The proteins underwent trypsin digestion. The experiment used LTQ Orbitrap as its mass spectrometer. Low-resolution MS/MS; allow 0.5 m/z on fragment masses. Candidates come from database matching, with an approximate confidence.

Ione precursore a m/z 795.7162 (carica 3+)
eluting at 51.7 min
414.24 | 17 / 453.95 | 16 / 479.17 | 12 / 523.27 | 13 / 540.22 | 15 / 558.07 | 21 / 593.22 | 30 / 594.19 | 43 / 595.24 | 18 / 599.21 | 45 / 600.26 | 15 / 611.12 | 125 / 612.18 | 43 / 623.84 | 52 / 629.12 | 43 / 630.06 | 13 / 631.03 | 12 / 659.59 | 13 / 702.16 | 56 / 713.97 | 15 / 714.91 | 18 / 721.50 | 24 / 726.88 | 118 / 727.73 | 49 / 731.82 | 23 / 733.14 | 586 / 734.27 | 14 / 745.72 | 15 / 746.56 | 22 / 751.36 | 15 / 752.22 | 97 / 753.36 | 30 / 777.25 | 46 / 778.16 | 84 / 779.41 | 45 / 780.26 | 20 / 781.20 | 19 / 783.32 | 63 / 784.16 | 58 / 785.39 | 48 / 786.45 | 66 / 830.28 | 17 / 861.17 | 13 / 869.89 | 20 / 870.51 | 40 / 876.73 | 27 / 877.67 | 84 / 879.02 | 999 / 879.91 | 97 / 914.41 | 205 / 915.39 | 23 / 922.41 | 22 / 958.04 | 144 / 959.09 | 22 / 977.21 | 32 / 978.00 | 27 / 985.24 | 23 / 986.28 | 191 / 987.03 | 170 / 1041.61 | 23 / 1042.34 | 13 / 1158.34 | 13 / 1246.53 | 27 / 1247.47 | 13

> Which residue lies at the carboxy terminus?
Arginine, symbol R.

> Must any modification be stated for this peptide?
Yes. To be listed: a heavy SILAC label on R24.

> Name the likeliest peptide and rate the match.
1) MGPQGSAPAPSSAPLNHGEPSSFR[Label:13C(6)] - firm, 99%

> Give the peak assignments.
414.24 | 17 unknown / 453.95 | 16 unknown / 479.17 | 12 unknown / 523.27 | 13 unknown / 540.22 | 15 unknown / 558.07 | 21 b6 / 593.22 | 30 unknown / 594.19 | 43 unknown / 595.24 | 18 unknown / 599.21 | 45 y5 / 600.26 | 15 y5 iso1 / 611.12 | 125 b7-H2O / 612.18 | 43 unknown / 623.84 | 52 y11 2+ / 629.12 | 43 b7 / 630.06 | 13 b7 iso1 / 631.03 | 12 unknown / 659.59 | 13 unknown / 702.16 | 56 unknown / 713.97 | 15 unknown / 714.91 | 18 unknown / 721.50 | 24 unknown / 726.88 | 118 unknown / 727.73 | 49 unknown / 731.82 | 23 unknown / 733.14 | 586 y22 3+ / 734.27 | 14 unknown / 745.72 | 15 unknown / 746.56 | 22 unknown / 751.36 | 15 unknown / 752.22 | 97 y23 3+ / 753.36 | 30 unknown / 777.25 | 46 unknown / 778.16 | 84 unknown / 779.41 | 45 b9-H2O / 780.26 | 20 b9-H2O iso1 / 781.20 | 19 unknown / 783.32 | 63 unknown / 784.16 | 58 unknown / 785.39 | 48 unknown / 786.45 | 66 unknown / 830.28 | 17 unknown / 861.17 | 13 unknown / 869.89 | 20 unknown / 870.51 | 40 unknown / 876.73 | 27 unknown / 877.67 | 84 unknown / 879.02 | 999 y17 2+ / 879.91 | 97 unknown / 914.41 | 205 y18 2+ / 915.39 | 23 unknown / 922.41 | 22 y8 / 958.04 | 144 y19 2+ / 959.09 | 22 unknown / 977.21 | 32 unknown / 978.00 | 27 unknown / 985.24 | 23 unknown / 986.28 | 191 y20 2+ or b21 2+ / 987.03 | 170 unknown / 1041.61 | 23 unknown / 1042.34 | 13 unknown / 1158.34 | 13 unknown / 1246.53 | 27 y11 / 1247.47 | 13 y11 iso1

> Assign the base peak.
mz=879.02; ion=y17 2+; description=the last 17 residues (PAPSSAPLNHGEPSSFR), charge 2+

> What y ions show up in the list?
y5, y8, y11, y17, y18, y19, y22 and y23.

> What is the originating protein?
RNA polymerase II subunit A C-terminal domain phosphatase (Ctdp1, Q7TSG2), residues 774 to 797.

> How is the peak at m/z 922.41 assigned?
That's y8 at m/z 922.41, in other words the last 8 residues (HGEPSSFR), charge 1+.